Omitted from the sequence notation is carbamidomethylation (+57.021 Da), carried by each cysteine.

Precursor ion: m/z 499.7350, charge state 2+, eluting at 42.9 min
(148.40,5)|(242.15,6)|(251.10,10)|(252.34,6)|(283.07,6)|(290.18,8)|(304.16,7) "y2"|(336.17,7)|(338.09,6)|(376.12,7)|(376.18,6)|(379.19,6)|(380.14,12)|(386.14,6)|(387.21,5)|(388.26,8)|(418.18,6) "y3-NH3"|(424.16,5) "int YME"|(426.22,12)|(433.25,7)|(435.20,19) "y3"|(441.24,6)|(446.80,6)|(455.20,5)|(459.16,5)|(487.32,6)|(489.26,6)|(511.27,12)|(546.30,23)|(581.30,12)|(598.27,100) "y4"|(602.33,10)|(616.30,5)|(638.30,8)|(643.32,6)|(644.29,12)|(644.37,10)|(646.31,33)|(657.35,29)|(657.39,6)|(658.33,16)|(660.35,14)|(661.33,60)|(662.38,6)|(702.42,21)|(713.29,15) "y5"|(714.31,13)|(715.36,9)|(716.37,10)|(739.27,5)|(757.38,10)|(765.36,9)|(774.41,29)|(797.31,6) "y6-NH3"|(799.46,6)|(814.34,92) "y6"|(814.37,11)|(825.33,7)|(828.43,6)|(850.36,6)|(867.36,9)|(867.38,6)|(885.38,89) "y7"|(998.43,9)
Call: IATDYMER
Posterior probability: 0.99
Alternatives: -
PTMs: none; Chemical formula: C42H67N11O15S; Calculated mass: 997.4539 Da; Precursor mass error: +1.6 ppm; Cleavages seen: 6 of 7; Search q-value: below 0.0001; Protein match: Uncharacterized membrane protein C20F10.07 (SPBC20F10.07, O42976); Neutral mass: 997.455 Da

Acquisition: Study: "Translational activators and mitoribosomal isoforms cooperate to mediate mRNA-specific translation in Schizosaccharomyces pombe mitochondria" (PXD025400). Species: Schizosaccharomyces pombe 927. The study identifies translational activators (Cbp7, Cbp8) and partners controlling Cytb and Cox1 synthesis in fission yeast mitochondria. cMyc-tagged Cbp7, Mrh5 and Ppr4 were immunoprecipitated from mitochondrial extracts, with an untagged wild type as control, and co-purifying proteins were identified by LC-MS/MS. Recorded for this sample: material: mitochondria; extract: anti-cMyc immunoprecipitate. The digesting enzyme was trypsin. Note that the instrument was timsTOF Pro.